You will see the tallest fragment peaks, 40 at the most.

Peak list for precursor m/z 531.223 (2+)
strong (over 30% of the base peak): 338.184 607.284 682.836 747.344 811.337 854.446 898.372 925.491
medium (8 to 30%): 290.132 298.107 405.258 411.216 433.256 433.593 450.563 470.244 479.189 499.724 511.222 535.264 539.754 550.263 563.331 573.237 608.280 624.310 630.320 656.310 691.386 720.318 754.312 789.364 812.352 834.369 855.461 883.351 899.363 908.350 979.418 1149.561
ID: YSGM[Oxidation]GPDYR
Probability: 99%
Chemical formula: C45H64N12O16S; Theoretical neutral mass: 1060.4284 Da; Explained intensity: 41%; Backbone bonds with an ion: 6 of 8; From protein: Proteasome subunit alpha type-2 (PSMA2, P25787); Position in protein: 76-84; Specificity: one end was not made by the enzyme
Assignments:
y2	338.184
y4	550.263
y5	607.284
y7-CH4SO	747.344
y6	754.312
y7	811.337
y8-CH4SO	834.369
y8	898.372

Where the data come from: Taxon: Homo sapiens. The sample: material: cerebral cortex; clinical group: Alzheimer disease; extract: sarkosyl-insoluble fraction. Enzyme: trypsin. The spectra were recorded on timsTOF Pro.